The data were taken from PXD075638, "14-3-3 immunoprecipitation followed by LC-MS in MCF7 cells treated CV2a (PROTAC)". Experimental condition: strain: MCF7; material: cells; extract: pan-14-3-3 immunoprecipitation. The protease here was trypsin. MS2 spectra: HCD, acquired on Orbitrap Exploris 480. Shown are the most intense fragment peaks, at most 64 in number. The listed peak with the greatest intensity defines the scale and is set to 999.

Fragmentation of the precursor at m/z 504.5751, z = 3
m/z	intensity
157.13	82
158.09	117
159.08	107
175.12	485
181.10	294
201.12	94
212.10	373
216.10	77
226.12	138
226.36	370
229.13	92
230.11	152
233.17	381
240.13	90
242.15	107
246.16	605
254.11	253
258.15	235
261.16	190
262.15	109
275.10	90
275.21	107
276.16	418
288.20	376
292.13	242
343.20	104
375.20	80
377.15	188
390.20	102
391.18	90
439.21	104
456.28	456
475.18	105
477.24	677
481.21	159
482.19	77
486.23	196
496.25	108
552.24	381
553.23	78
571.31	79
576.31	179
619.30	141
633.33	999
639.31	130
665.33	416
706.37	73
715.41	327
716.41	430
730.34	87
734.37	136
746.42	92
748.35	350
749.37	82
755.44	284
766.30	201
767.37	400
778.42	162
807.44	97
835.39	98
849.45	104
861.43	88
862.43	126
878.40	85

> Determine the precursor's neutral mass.
1510.703 Da, the result of (m/z minus 1.00728) times 3.

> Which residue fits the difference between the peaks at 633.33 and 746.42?
The gap is 113.09, which matches leucine or isoleucine (L/I), residue mass 113.08.

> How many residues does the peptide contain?
14 residues long.

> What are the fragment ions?
y1 at 175.12; y2 at 262.15; y4 at 477.24; y5 at 576.31; y6 at 633.33; y7 at 746.42; b2 at 292.13; b7 at 766.30; y1-NH3 at 158.09; b2-NH3 at 275.10

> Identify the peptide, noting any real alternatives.
1) YQSSQGDIGVSQSR [0.99]
Another precursor seems to contribute: FLETGAENK, 2+, precursor 504.76. Ions: b2 at 261.16; b3 at 390.20; y6 at 619.30; b7 at 748.35; y8 at 861.43